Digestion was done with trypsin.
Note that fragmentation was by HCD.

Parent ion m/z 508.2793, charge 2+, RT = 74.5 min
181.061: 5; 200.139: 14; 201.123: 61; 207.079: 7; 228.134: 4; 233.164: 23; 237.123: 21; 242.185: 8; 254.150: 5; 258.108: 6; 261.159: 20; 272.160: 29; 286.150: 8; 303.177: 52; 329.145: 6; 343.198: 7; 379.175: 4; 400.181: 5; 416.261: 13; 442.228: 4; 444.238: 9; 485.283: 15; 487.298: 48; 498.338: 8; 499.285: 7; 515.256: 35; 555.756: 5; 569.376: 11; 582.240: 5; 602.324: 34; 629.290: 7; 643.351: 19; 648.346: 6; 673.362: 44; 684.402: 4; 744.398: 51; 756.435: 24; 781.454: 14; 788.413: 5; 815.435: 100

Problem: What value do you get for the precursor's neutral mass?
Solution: 1014.544 Da; that is (m/z − 1.00728) times 2.

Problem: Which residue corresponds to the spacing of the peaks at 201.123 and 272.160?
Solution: They sit 71.037 apart, and that matches alanine (A) (residue mass 71.037).

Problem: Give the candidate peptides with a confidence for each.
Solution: {"SLAAADAIAGR": 0.99}

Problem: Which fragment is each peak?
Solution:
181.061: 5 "n/a"; 200.139: 14 "n/a"; 201.123: 61 "b2"; 207.079: 7 "n/a"; 228.134: 4 "n/a"; 233.164: 23 "n/a"; 237.123: 21 "n/a"; 242.185: 8 "n/a"; 254.150: 5 "b3-H2O"; 258.108: 6 "internal AAD"; 261.159: 20 "n/a"; 272.160: 29 "b3"; 286.150: 8 "y3-NH3"; 303.177: 52 "y3"; 329.145: 6 "internal AAAD"; 343.198: 7 "b4"; 379.175: 4 "n/a"; 400.181: 5 "n/a"; 416.261: 13 "y4"; 442.228: 4 "n/a"; 444.238: 9 "n/a"; 485.283: 15 "n/a"; 487.298: 48 "y5"; 498.338: 8 "n/a"; 499.285: 7 "n/a"; 515.256: 35 "n/a"; 555.756: 5 "n/a"; 569.376: 11 "n/a"; 582.240: 5 "n/a"; 602.324: 34 "y6"; 629.290: 7 "n/a"; 643.351: 19 "n/a"; 648.346: 6 "n/a"; 673.362: 44 "y7"; 684.402: 4 "n/a"; 744.398: 51 "y8"; 756.435: 24 "n/a"; 781.454: 14 "n/a"; 788.413: 5 "n/a"; 815.435: 100 "y9"

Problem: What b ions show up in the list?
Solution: b2, b3 and b4.

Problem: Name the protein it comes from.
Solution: UDP-N-acetylmuramoyl-L-alanyl-D-glutamate--2,6-diaminopimelate ligase (murE, Q8KGC9), residues 343 to 353.

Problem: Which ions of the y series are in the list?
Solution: y3, y4, y5, y6, y7, y8 and y9.